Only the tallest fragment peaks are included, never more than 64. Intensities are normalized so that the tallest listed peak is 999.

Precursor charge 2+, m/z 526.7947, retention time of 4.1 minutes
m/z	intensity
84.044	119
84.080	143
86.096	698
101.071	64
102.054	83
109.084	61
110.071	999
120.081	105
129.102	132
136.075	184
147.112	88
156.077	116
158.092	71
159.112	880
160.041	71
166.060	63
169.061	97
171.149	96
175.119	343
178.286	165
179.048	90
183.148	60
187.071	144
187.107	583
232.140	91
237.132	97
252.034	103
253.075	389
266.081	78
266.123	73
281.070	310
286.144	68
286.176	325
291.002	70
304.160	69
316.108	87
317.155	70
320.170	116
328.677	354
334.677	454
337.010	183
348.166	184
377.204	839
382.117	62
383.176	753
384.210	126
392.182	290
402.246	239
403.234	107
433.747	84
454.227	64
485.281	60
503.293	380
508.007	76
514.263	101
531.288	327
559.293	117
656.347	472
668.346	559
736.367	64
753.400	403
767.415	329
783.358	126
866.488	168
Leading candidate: SVVVHQVER
P(correct): 99%
Lower-ranked matches: none
Modified residues: none | Molecular formula: C45H77N15O14 | Error: -2.5 ppm | Share of listed intensity explained: 40% | Species: Homo sapiens | Neutral mass: 1051.575 Da | Cleavage: one end was not made by the enzyme
Assigned peaks:
84.044	119	E-H2O immonium
84.080	143	unassigned
86.096	698	unassigned
101.071	64	Q immonium
102.054	83	E immonium
109.084	61	unassigned
110.071	999	H immonium
120.081	105	unassigned
129.102	132	unassigned
136.075	184	unassigned
147.112	88	unassigned
156.077	116	unassigned
158.092	71	y1-NH3
159.112	880	a2
160.041	71	unassigned
166.060	63	unassigned
169.061	97	unassigned
171.149	96	unassigned
175.119	343	y1
178.286	165	unassigned
179.048	90	unassigned
183.148	60	unassigned
187.071	144	unassigned
187.107	583	b2
232.140	91	unassigned
237.132	97	unassigned
252.034	103	unassigned
253.075	389	unassigned
266.081	78	unassigned
266.123	73	unassigned
281.070	310	unassigned
286.144	68	unassigned
286.176	325	b3
291.002	70	unassigned
304.160	69	y2
316.108	87	unassigned
317.155	70	unassigned
320.170	116	unassigned
328.677	354	unassigned
334.677	454	y5^2
337.010	183	unassigned
348.166	184	unassigned
377.204	839	unassigned
382.117	62	unassigned
383.176	753	unassigned
384.210	126	y6^2
392.182	290	unassigned
402.246	239	unassigned
403.234	107	y3
433.747	84	y7^2
454.227	64	unassigned
485.281	60	unassigned
503.293	380	unassigned
508.007	76	unassigned
514.263	101	y4-NH3
531.288	327	y4
559.293	117	unassigned
656.347	472	unassigned
668.346	559	y5
736.367	64	unassigned
753.400	403	unassigned
767.415	329	y6
783.358	126	unassigned
866.488	168	y7

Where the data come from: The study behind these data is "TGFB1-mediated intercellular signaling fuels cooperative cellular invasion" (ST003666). The material is from Homo sapiens. The sample: material: conditioned medium; strain: follower subpopulation. The protein sample was treated with trypsin for digestion. The mass spectrometer used was Thermo Orbitrap Fusion Lumos Tribrid, with HCD as the fragmentation method.